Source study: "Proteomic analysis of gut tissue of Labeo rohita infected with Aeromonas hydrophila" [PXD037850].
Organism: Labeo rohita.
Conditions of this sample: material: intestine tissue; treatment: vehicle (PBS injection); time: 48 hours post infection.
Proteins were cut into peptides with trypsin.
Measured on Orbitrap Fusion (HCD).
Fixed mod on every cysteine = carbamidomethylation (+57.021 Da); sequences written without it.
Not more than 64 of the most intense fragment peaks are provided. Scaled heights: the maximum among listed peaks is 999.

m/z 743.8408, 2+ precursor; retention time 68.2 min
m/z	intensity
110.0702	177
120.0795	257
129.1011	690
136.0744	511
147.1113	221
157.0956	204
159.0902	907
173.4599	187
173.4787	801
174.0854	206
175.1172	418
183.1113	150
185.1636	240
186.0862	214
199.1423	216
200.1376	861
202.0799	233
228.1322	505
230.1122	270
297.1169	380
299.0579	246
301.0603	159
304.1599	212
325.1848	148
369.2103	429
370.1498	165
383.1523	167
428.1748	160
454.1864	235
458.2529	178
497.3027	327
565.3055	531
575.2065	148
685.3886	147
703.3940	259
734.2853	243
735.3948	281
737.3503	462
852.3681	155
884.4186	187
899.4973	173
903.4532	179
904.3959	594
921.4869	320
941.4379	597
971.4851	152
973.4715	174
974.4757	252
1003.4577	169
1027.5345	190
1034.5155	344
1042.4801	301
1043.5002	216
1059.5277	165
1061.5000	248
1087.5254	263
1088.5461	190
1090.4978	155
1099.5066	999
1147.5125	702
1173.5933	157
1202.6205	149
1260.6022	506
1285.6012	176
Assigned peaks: 175.1172 y1+; 565.3055 y5+; 737.3503 y7+; 884.4186 y8+; 941.4379 y9+; 1042.4801 y10+; 1099.5066 y11+; 202.0799 b2+; 370.1498 b3-H2O+; 174.0854 a2+; 120.0795 immonium F; 136.0744 immonium Y; 159.0902 immonium W
Best candidate: NSWGTGFGDGGYIR - near certain, 99%
Modifications: none | Formula: C66H91N19O21 | Mass error: +2.3 ppm | Intensity explained: 29% | Cleavages seen: 8 of 13 | Measured neutral mass: 1485.667 Da
Probable co-eluting peptide: NILGSVGIEADDER [z=2] - 228.1322 b2+; 304.1599 y2+; 734.2853 y6+; 904.3959 y8+; 1003.4577 y9+; 1090.4978 y10+; 1147.5125 y11+; 1260.6022 y12+